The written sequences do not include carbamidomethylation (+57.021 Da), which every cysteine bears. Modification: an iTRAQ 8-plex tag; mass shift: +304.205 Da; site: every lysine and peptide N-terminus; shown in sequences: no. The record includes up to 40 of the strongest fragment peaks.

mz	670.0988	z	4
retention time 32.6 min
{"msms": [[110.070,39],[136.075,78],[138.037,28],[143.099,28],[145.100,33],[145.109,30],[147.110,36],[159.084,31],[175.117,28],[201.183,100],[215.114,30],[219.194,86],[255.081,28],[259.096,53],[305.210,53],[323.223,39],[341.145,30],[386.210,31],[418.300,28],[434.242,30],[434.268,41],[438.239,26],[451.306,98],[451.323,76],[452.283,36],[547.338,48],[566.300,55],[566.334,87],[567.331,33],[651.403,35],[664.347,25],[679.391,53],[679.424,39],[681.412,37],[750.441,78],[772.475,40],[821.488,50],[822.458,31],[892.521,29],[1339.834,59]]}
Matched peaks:
451.323 y1
681.412 y3
892.521 y5
452.283 b1
566.334 b2
679.424 b3
750.441 b4
821.488 b5
438.239 y5-NH3++
651.403 a3
136.075 imm(Y)
Call: FNIAAPGADQSVYFPNTEK
Confidence: fairly confident
Modifications: only the fixed ones; Calculated monoisotopic mass: 2676.4009 Da; Precursor mass error: -13.0 ppm; Order not shown by the fragments: P6-F14, P15-N16, T17-E18

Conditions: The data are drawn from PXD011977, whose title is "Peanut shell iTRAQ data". Derived from Arachis hypogaea. Sample details: run type: fraction series; material: shell; extract: high-pH reversed-phase peptide fraction; itraq channels: mixed treatment conditions. Proteolytic enzyme: trypsin. For these measurements the instrument was TripleTOF 5600.